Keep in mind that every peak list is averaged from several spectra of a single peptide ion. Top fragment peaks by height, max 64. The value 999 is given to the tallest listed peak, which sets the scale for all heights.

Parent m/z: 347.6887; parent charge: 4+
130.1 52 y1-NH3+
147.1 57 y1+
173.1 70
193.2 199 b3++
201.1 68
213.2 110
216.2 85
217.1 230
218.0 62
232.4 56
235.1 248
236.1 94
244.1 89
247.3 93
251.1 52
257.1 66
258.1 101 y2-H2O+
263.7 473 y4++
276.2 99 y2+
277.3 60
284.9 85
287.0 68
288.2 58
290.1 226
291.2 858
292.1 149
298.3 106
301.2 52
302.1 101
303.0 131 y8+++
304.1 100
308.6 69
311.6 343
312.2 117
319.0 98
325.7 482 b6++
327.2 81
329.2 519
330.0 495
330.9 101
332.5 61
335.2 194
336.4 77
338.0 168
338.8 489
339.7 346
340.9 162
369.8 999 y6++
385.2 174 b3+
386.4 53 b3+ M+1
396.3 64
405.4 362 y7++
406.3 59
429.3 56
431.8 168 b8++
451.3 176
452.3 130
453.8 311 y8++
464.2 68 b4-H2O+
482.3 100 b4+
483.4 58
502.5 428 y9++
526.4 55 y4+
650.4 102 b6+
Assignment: LRDPPAPDIHEK (prob. 99%)
PTMs: none; Chemical formula: C61H98N18O19; Monoisotopic mass: 1386.7256 Da; Bonds covered: 7 of 11; Protein's organism: Schizosaccharomyces pombe; Order taken from the database: L1-D3, P7-D8, I9-H10

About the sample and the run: Organism(s): Schizosaccharomyces pombe. The fragments were produced by CID. MS2 resolution: low (0.5 m/z tolerance).